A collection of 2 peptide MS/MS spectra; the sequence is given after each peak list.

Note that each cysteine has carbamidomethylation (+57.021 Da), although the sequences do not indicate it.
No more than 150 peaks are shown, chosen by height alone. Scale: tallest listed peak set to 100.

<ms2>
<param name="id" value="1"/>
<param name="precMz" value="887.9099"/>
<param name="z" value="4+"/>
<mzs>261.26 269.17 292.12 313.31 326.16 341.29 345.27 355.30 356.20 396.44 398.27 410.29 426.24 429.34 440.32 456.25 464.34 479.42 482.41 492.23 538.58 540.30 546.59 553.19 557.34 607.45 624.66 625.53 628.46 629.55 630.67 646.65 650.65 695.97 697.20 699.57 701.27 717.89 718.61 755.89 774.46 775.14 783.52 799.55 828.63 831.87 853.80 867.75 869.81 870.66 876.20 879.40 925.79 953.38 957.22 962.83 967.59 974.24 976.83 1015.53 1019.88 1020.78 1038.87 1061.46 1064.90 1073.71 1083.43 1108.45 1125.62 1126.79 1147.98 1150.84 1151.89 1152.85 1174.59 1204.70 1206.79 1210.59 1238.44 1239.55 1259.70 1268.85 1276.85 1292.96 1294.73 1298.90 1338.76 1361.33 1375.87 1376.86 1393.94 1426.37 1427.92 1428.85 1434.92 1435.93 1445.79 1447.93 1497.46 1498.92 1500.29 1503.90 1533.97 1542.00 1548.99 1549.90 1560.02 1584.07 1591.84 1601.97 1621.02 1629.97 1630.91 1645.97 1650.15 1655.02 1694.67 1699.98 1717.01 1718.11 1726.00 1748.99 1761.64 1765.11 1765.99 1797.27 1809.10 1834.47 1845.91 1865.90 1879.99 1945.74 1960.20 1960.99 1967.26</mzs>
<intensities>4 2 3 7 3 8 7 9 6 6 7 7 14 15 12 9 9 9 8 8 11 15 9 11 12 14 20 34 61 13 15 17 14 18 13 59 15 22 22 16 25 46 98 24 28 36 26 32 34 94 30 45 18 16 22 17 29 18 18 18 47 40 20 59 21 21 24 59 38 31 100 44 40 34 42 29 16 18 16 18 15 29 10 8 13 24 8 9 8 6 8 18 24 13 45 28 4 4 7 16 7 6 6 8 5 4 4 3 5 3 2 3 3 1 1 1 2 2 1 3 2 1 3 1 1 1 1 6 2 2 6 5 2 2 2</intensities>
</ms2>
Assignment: YK[Label:13C(6)15N(2)]DQGFVILGFPCNQFGGQEPGSGEEAAQNCK[Label:13C(6)15N(2)]
Conf.: probable, 90%
Mass error: -0.1 ppm; Residues whose order the peaks leave open: Y1-Q4, G5-G10, P12-C13, N14-E20, P21-G24, N30-K32
Explained peaks:
y3 429.34
y4 557.34
y6 699.57
y8 957.22
y8^2 479.42
y22^2 1210.59
y28^2 1503.90
b11 1276.85
b13 1533.97
b20^2 1147.98
b25^2 1361.33
y4-NH3 540.30
b3-NH3 398.27
b14-NH3 1630.91
y5 or y12^2 628.46
y10-H2O or b19^2 1083.43

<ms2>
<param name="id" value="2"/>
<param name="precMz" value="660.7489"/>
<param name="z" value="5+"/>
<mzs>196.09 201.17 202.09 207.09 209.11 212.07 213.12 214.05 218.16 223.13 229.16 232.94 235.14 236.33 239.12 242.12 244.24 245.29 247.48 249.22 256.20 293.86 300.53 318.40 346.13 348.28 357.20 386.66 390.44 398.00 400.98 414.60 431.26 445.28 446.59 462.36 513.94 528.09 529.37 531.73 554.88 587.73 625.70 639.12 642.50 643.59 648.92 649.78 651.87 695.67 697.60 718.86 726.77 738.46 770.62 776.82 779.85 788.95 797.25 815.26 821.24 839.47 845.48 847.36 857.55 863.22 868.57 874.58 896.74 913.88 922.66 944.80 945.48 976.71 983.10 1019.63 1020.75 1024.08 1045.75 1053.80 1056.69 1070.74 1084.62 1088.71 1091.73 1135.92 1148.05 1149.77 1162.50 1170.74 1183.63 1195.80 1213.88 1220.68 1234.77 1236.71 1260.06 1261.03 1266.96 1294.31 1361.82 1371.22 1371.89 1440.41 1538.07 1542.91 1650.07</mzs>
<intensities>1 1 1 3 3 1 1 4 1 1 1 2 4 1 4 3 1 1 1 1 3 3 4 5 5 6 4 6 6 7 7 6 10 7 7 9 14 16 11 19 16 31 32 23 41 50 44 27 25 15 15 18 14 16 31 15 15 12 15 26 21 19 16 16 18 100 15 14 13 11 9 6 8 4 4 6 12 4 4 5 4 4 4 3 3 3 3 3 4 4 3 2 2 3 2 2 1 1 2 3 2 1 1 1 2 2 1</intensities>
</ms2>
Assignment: HIYAQIIDDNK[Label:13C(6)15N(2)]GVTLAQASSK[Label:13C(6)15N(2)]DSDIATTATK[Label:13C(6)15N(2)]
Conf.: confident, 99%
Mass error: -0.8 ppm; Residues whose order the peaks leave open: H1-Q5, D8-N10, K11-G12, A18-S19, S20-K21, D22-D24, I25-A26, T27-A29, T30-K31
Explained peaks:
y2 256.20
y5 529.37
y7^2 357.20
y15^2 770.62
y15^3 513.94
y19^3 642.50
y24^3 821.24
y26^3 896.74
b7 839.47
b10 1183.63
b13^2 738.46
b14^2 788.95
b15^2 845.48
b16^3 587.73
b17^2 945.48
b19^2 1024.08
b21^2 1135.92
b24^2 1294.31
y2-NH3 239.12

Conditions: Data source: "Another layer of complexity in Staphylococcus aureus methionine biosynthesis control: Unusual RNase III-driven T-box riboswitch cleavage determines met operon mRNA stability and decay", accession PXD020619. The sample was taken from Staphylococcus aureus subsp. aureus str. Newman. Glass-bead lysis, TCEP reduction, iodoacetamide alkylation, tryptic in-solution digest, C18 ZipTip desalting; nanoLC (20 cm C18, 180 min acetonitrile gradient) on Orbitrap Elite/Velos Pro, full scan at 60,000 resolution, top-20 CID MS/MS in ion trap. Digestion was done with trypsin. Fragment masses are of low resolution, good to about 0.5 m/z.